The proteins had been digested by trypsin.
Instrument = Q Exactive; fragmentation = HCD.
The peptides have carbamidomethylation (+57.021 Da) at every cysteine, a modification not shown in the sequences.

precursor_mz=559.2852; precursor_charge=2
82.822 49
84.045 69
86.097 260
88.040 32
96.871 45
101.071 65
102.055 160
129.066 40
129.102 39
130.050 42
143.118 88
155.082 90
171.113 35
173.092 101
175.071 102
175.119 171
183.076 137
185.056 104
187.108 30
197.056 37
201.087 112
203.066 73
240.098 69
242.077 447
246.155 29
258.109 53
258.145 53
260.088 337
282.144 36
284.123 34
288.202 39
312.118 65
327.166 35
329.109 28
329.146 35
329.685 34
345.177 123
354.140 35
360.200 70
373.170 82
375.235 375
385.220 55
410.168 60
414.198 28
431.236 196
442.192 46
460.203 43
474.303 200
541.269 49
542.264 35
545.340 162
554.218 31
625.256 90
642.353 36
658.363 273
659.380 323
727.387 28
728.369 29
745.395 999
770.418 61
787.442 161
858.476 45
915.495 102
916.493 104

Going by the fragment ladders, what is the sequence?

A precursor at m/z 559.2852 with charge 2+ means a neutral mass of 1116.556 Da.

The y series is read from the C-terminus and starts from water plus a proton (19.018):
y1 175.119: +156.101 = R
y2 246.155: +71.036 = A
y3 360.200: +114.045 = N
y4 431.236: +71.036 = A
y6 658.363: +227.127 = a gap (could be A + R, or L/I + N, or Q + V, in either order)
y7 745.395: +87.032 = S
y8 858.476: +113.081 = L/I
y9 915.495: +57.019 = G
Final y -> MH+: 202.07 = a gap (could be A + M, or D + S, in either order)

b ladder from the N-terminus, baseline proton = 1.007:
b2 203.066: +202.059 = a gap (could be A + M, or D + S, in either order)
b3 260.088: +57.022 = G
b4 373.170: +113.082 = L/I
b5 460.203: +87.033 = S

So far the sequence reads [202.059]GLS[227.127]ANAR, with masses in place of the unread parts. L is written for L/I.

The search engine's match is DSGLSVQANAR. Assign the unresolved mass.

202.059: DS, 202.059 by calculation
227.127: VQ, 227.127 by calculation
Calculated mass 1116.552 Da; observed 1116.556 Da.

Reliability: confident, 99%
Matched peaks: {"y7": 745.395, "b3-H2O": 242.077, "b3": 260.088, "y6": 658.363, "L/I immonium": 86.097, "y4": 431.236, "y1": 175.119, "a4": 345.177, "y9 isotope": 916.493, "b2-H2O": 185.056, "y9": 915.495, "a2": 175.071, "int. GL-CO": 143.118, "b4": 373.170, "b2": 203.066, "y3": 360.200, "Q-NH3 immonium": 84.045, "Q immonium": 101.071, "int. SGL": 258.145, "b5-H2O": 442.192, "y8": 858.476, "b5": 460.203, "int. GL": 171.113, "y5-NH3": 542.264, "y6++": 329.685, "a1": 88.040, "int. SV": 187.108, "y2": 246.155, "y7-NH3": 728.369, "y7-H2O": 727.387}
Likely co-fragmented peptide: EAEQNAVSLR [z=2] - b2 201.087, y2 288.202, y3 375.235, y4 474.303, y5 545.340, y6 659.380, y7 787.442